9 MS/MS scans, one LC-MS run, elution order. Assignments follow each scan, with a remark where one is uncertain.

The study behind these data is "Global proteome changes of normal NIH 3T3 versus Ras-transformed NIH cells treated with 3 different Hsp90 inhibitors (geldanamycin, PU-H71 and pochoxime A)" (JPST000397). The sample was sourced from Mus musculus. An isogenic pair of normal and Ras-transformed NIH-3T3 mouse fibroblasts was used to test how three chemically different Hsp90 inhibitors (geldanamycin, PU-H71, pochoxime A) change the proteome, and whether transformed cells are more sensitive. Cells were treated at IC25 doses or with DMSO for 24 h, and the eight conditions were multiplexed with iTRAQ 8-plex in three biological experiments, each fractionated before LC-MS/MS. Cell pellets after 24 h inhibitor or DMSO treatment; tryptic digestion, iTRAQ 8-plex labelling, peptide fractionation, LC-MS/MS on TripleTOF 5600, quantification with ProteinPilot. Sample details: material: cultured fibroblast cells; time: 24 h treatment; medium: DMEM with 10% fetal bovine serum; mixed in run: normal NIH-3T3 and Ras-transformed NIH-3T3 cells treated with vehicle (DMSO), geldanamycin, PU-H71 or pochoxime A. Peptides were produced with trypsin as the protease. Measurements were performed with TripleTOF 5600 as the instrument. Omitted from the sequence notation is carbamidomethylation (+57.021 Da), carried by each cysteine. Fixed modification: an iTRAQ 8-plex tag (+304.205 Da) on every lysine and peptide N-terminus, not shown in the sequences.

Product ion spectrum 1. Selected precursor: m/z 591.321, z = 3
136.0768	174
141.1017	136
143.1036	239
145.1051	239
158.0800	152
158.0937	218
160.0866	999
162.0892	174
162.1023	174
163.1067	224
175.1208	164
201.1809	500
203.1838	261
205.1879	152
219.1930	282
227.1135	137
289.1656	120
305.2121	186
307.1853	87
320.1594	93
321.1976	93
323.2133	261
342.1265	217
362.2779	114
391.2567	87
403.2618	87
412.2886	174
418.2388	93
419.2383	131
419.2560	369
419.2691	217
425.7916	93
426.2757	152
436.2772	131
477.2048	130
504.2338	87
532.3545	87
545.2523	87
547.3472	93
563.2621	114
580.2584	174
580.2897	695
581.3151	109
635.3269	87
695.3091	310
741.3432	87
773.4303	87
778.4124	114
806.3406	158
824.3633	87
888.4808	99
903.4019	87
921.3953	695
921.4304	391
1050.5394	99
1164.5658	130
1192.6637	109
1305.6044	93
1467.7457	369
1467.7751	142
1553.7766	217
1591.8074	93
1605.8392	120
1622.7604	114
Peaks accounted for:
175.1208  y1 +R
289.1656  y3 +GG
580.2897  y5 +YQ
695.3091  y6 +D
824.3633  y7 +E
921.3953  y8 +P
419.2560  b1 +N
426.2757  b2^2+ +K
1192.6637  b5 +PED
158.0937  y1-NH3
563.2621  y5-NH3
806.3406  y7-H2O
903.4019  y8-H2O
391.2567  a1
136.0768  Imm-Y
305.2121  cleaved tag
Proposed peptides:
1. NKPEDYQGGR (very high, 99%)
Formula: C62[13C]14H122N22[15N]2O24; Source protein: Protein disulfide-isomerase A6 (Pdia6, Q922R8); Location: 109-118; Neutral mass: 1770.941 Da

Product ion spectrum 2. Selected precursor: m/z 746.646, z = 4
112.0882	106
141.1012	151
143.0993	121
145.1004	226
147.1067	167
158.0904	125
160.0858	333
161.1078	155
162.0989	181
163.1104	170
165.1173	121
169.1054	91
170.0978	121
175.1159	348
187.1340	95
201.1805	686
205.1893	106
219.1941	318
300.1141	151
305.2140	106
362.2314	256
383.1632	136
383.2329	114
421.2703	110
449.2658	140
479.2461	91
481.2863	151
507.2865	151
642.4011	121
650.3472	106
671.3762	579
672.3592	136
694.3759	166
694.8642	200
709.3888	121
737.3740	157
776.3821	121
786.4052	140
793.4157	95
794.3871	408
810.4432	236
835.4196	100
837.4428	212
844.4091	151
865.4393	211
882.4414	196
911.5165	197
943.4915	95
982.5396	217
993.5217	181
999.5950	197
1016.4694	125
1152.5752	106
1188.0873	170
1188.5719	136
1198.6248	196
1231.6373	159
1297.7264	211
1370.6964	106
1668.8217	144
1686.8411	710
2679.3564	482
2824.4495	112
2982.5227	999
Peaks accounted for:
175.1159  y1 +R
671.3762  y6
694.3759  y13^2+
1686.8411  y16 +PSD
362.2314  b1 +G
449.2658  b2 +S
650.3472  b5 +SGG
737.3740  b6 +S
794.3871  b7 +G
865.4393  b8 +A
1297.7264  b9 +K
158.0904  y1-NH3
810.4432  y7-NH3
911.5165  y8-NH3
982.5396  y9-NH3
1198.6248  y11-NH3
1370.6964  y13-NH3
786.4052  y15-H2O^2+
1668.8217  y16-H2O
835.4196  y16-NH3^2+
776.3821  b7-H2O
421.2703  a2
112.0882  Imm-R-NH3
305.2140  cleaved tag
Proposed peptides:
1. GSSGGSGAKPSDTASEATRPATLNR (high, 90%)
Formula: C108[13C]14H207N39[15N]2O45; Source protein: Eukaryotic translation initiation factor 4 gamma 1 (Eif4g1, Q6NZJ6); Location: 1100-1124; Neutral mass: 2982.555 Da

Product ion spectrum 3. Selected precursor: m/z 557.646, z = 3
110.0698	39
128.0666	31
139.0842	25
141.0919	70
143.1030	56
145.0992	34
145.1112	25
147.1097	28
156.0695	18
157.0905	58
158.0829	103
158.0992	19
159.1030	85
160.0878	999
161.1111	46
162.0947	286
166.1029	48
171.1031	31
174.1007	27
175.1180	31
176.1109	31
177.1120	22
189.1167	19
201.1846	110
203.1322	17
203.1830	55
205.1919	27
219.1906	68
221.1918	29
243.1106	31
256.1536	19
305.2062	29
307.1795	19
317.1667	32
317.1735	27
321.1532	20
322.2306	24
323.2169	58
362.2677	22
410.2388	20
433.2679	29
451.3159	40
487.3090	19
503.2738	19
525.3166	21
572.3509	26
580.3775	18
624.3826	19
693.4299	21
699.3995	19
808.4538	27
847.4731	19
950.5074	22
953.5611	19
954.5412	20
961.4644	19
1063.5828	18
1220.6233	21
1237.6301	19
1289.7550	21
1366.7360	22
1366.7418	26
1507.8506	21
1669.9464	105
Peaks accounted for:
451.3159  y1 +K
433.2679  b1 +Q
847.4731  b4 +REE
1220.6233  b7 +MLE
572.3509  b2-NH3
961.4644  b5-NH3
Proposed peptides:
1. QREEMLEK (high, 90%)
Formula: C57[13C]14H123N19[15N]2O22S; Source protein: Leucine-rich repeat flightless-interacting protein 1 (Lrrfip1, Q3UZ39); Location: 187-194; Neutral mass: 1669.916 Da

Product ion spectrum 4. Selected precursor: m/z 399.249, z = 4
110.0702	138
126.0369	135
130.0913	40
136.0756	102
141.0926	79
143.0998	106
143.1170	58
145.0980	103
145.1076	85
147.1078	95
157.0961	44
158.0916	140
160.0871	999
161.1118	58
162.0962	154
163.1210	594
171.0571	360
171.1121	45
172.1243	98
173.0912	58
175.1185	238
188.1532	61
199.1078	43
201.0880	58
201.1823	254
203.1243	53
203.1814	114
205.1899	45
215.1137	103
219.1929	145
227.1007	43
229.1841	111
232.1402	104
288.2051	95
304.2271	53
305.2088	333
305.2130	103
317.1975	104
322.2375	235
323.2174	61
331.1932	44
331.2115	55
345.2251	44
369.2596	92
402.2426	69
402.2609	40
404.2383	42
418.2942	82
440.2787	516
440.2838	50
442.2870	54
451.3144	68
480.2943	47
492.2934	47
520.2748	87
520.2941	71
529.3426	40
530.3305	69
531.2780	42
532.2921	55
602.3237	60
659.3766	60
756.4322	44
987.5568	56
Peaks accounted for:
175.1185  y1 +R
288.2051  y2 +L
530.3305  y4 +EL
659.3766  y5 +E
756.4322  y6 +P
369.2596  b1^2+ +K
158.0916  y1-NH3
305.2130  cleaved tag
Proposed peptides:
1. KTPEELLR (high, 90%)
Formula: C57[13C]14H124N18[15N]2O20; Source protein: Charged multivesicular body protein 2a (Chmp2a, Q9DB34); Location: 9-16; Neutral mass: 1592.967 Da

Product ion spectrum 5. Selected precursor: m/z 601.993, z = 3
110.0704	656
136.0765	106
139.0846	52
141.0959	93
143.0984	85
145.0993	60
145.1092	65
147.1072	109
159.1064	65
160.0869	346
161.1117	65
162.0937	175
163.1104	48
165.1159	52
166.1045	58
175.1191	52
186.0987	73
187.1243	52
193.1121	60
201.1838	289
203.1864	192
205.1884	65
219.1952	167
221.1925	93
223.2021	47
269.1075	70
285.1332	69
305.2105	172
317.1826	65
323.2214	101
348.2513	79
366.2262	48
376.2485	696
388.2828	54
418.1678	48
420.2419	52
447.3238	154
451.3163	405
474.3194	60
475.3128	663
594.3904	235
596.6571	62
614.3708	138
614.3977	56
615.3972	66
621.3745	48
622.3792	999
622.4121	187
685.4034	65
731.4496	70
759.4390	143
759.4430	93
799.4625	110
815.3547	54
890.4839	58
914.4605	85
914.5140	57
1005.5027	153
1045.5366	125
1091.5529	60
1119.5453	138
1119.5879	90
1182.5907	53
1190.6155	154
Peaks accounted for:
451.3163  y1 +K
614.3708  y2 +Y
799.4625  y4 +NA
1045.5366  y6 +MD
1182.5907  y7 +H
376.2485  b1 +A
475.3128  b2 +V
622.3792  b3 +F
759.4430  b4 +H
890.4839  b5 +M
1005.5027  b6 +D
1119.5453  b7 +N
1190.6155  b8 +A
348.2513  a1
447.3238  a2
594.3904  a3
731.4496  a4
1091.5529  a7
269.1075  internal-HM
285.1332  internal-FH
110.0704  Imm-H
136.0765  Imm-Y
305.2105  cleaved tag
Proposed peptides:
1. AVFHMDNAYK (very high, 99%)
Formula: C68[13C]14H126N20[15N]2O21S; Source protein: Xanthine dehydrogenase/oxidase (Xdh, Q00519); Location: 884-893; Neutral mass: 1802.957 Da

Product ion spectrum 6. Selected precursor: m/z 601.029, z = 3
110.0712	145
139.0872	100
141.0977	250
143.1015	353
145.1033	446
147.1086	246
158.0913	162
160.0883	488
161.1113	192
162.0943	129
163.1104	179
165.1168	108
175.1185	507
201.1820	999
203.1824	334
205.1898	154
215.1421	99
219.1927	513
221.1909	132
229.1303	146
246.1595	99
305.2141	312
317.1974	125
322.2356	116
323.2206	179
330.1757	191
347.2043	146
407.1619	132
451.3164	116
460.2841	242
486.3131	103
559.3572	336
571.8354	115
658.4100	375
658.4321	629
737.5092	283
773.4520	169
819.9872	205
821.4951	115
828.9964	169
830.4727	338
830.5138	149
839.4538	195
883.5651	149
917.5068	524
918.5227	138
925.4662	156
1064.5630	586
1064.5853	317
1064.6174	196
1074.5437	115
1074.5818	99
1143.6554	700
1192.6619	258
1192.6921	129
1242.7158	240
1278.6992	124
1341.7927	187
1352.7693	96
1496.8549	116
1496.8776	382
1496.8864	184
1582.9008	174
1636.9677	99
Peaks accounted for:
175.1185  y1 +R
246.1595  y2 +A
347.2043  y3 +T
460.2841  y4 +L
559.3572  y5 +V
658.4321  y6 +V
773.4520  y7 +D
830.4727  y8 +G
917.5068  y9 +S
1064.5630  y10 +F
737.5092  b1 +K
486.3131  b3^2+ +FS
1143.6554  b5 +GD
1242.7158  b6 +V
1341.7927  b7 +V
158.0913  y1-NH3
229.1303  y2-NH3
330.1757  y3-NH3
305.2141  cleaved tag
Proposed peptides:
1. KFSGDVVLTAR (very high, 99%)
Formula: C67[13C]14H137N21[15N]2O22; Neutral mass: 1800.065 Da

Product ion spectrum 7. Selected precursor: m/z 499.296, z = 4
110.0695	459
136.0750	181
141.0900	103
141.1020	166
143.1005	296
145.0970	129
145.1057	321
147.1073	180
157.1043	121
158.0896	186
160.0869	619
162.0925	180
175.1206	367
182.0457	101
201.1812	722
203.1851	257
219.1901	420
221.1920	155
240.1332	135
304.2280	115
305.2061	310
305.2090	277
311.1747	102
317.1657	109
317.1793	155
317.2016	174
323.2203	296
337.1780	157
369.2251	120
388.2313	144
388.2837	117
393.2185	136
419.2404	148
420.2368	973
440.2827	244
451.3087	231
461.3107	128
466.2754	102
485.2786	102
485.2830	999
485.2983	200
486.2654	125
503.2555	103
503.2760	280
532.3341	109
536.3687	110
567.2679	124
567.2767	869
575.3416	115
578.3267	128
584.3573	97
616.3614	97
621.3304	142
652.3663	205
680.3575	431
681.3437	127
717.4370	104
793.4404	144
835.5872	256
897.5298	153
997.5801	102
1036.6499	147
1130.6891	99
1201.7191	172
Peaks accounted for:
175.1206  y1 +R
388.2313  y4 +AAA
485.2830  y5 +P
584.3573  y6 +V
1130.6891  y8 +NK
1201.7191  y9 +A
420.2368  b1 +D
567.2767  b2 +M(ox)
680.3575  b3 +L
793.4404  b4 +L
158.0896  y1-NH3
503.2760  b2-CH4SO
616.3614  b3-CH4SO
652.3663  a3
997.5801  p^2+
240.1332  internal-PAA
Proposed peptides:
1. DM(ox)LLANKVPAAAR (very high, 99%)
Formula: C73[13C]14H152N24[15N]2O24S; Source protein: Large ribosomal subunit protein uL10 (Rplp0, P14869); Location: 100-112; Neutral mass: 1993.155 Da

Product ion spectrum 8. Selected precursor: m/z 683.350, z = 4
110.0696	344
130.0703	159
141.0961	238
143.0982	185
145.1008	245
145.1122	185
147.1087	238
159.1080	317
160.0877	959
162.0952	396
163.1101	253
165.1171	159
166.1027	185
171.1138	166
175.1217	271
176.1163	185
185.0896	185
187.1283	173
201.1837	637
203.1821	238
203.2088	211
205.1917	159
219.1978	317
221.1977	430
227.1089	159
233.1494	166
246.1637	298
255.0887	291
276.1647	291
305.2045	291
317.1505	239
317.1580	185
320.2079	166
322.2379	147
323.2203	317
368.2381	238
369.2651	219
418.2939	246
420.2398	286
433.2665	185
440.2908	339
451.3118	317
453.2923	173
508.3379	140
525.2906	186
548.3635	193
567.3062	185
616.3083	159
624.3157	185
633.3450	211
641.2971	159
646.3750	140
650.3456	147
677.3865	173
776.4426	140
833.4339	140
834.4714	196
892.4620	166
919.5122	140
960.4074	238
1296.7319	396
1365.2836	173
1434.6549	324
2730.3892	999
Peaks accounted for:
175.1217  y1 +R
276.1647  y2 +T
1434.6549  y12
369.2651  b1^2+ +K
1296.7319  b6
960.4074  y8-NH3
2730.3892  p
Proposed peptides:
1. KDELSDWSLAGEDDRETR (low, 60%)
Neutral mass: 2729.371 Da

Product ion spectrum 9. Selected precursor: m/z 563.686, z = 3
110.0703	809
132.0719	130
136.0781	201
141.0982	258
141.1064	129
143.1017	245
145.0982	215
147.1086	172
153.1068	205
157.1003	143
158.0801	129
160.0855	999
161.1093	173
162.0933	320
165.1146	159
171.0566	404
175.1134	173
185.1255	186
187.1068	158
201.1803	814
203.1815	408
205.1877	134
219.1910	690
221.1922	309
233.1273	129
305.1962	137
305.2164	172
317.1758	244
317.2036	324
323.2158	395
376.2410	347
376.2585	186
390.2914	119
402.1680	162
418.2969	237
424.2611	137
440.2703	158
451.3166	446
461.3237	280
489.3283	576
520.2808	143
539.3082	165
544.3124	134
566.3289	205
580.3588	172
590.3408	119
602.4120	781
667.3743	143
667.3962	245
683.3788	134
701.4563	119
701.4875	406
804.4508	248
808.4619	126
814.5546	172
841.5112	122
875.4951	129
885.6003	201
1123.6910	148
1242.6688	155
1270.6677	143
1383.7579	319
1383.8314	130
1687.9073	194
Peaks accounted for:
451.3166  y1 +K
580.3588  y2 +E
667.3962  y3 +S
804.4508  y4 +H
875.4951  y5 +A
489.3283  b2 +AL
602.4120  b3 +I
701.4875  b4 +V
814.5546  b5 +L
885.6003  b6 +A
110.0703  Imm-H
Proposed peptides:
1. ALIVLAHSEK (very high, 99%)
Formula: C63[13C]14H133N19[15N]2O20; Source protein: NAD(P)H dehydrogenase [quinone] 1 (Nqo1, Q64669); Location: 6-15; Neutral mass: 1688.036 Da